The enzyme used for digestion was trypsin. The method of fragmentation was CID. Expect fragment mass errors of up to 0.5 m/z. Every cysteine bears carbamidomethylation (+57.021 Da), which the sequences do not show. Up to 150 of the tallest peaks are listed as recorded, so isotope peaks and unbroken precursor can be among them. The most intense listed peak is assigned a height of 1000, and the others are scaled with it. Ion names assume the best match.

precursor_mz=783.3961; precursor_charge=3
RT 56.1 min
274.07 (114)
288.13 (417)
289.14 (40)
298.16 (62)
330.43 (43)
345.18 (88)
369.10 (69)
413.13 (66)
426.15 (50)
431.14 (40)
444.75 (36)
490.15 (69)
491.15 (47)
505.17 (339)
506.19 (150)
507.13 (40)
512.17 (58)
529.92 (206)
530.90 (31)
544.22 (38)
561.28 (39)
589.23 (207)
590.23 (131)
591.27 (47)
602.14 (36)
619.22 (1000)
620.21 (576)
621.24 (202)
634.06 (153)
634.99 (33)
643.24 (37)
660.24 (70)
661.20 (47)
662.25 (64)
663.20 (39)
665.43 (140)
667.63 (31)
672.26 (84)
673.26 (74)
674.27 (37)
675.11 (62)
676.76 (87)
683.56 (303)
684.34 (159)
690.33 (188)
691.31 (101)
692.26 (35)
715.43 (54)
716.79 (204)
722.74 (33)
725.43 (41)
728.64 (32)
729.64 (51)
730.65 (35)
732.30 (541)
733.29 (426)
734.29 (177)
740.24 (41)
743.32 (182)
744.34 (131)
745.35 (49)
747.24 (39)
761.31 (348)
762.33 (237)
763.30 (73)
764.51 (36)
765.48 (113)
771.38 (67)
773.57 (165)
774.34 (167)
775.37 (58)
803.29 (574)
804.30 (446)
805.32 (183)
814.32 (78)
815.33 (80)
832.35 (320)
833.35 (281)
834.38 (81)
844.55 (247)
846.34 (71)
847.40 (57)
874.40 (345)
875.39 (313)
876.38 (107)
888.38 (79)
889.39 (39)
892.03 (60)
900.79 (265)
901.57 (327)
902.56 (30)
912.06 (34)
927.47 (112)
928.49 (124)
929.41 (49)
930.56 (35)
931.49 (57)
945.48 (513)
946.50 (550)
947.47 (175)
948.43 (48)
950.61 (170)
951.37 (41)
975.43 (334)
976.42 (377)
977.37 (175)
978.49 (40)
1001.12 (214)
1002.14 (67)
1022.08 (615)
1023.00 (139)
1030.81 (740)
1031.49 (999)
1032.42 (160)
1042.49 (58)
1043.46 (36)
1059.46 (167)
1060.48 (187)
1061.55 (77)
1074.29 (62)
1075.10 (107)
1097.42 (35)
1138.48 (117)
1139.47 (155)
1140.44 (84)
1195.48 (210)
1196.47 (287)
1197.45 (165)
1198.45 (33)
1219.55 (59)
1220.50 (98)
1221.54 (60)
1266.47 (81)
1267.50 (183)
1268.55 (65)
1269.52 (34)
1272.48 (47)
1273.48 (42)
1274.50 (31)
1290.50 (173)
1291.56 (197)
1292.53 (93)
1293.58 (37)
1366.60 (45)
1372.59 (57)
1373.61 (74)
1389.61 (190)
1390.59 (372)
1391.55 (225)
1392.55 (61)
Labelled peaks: 288.13: y2 | 561.28: y4 | 589.23: b11²⁺ | 672.26: y5-H2O | 690.33: y5 | 691.31: y5 13C | 743.32: y13²⁺ | 747.24: y6 | 844.55: y7 | 846.34: b8-H2O | 927.47: y8-H2O | 928.49: y8-NH3 | 929.41: y8-NH3 13C | 945.48: y8 | 1022.08: b19-H2O²⁺ | 1031.49: b19²⁺ | 1059.46: y9
Sequence: IM(ox)NMEAGTLAKLNTPGELCIR, 0.15; or EAFTVIDQN(deam)RDGIIDKEDLR, 0.10; or EAFTVIDQNR(cit)DGIIDKEDLR, 0.05